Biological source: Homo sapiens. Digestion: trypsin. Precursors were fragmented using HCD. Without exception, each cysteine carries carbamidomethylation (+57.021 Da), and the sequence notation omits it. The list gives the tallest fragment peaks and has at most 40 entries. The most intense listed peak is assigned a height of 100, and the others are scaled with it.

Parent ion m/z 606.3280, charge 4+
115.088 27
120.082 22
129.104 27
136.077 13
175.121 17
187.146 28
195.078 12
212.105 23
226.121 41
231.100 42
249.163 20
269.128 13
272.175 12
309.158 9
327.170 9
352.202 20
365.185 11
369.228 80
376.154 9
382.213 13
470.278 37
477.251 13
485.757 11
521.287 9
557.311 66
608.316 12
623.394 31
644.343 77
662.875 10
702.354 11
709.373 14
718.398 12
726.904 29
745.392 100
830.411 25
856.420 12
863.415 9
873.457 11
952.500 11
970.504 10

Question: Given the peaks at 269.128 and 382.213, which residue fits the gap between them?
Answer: Gap of 113.085 observed, consistent with residue mass 113.084 for leucine or isoleucine (L/I).

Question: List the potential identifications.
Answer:
* NPGLKIPKEAFEQPQTSSTPPR - 0.99

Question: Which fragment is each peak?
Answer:
ion	m/z
y7	745.392
y3	369.228
y6	644.343
y5	557.311
internal-QP	226.121
y4	470.278
b6	623.394
b13^2	726.904
b2	212.105
imm. F	120.082
y3-17	352.202
y1	175.121
b4	382.213
b3	269.128
y2	272.175
b2-17	195.078
y8-17	856.420
internal-PKEAFE	702.354
b4-17	365.185
y9^2	485.757
y8	873.457
y9-18	952.500
y9	970.504
b12^2	662.875
internal-PQT-18	309.158
internal-PQT	327.170

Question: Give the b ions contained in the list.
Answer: b2, b3, b4, b6, b12 and b13.

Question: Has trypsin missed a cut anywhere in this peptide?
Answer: Cleavage was missed after K5 and K8, for a total of 2.